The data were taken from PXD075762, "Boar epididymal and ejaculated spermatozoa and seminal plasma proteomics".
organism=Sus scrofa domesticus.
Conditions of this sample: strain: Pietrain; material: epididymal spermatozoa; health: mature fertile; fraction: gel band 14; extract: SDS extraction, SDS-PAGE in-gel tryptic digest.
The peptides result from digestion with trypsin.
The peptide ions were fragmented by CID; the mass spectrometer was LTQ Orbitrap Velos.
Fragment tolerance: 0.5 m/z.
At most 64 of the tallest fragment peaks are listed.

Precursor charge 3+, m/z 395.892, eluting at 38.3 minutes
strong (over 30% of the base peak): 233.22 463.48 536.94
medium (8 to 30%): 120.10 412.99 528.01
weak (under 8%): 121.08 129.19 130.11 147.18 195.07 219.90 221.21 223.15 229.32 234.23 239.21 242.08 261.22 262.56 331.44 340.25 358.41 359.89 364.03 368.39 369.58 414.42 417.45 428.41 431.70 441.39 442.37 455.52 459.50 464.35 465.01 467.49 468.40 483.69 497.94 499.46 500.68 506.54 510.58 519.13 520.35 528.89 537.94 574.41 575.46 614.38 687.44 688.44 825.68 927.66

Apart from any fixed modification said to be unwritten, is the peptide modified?
Nope.

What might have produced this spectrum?
1. LFTHIDQAIK (99%)

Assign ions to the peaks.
{"536.94": "y9++", "463.48": "y8++", "233.22": "a2", "412.99": "y7++", "120.10": "immonium F", "528.01": "y9-H2O++", "687.44": "y6", "574.41": "y5", "261.22": "b2", "688.44": "y6 13C", "441.39": "y4-H2O", "129.19": "y1-H2O", "331.44": "y3", "442.37": "y4-H2O 13C", "575.46": "y5 13C"}

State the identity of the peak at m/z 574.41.
The peak at m/z 574.41 belongs to y5, i.e. the last 5 residues (DQAIK), charge 1+.

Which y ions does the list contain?
y3, y5, y6, y7, y8 and y9.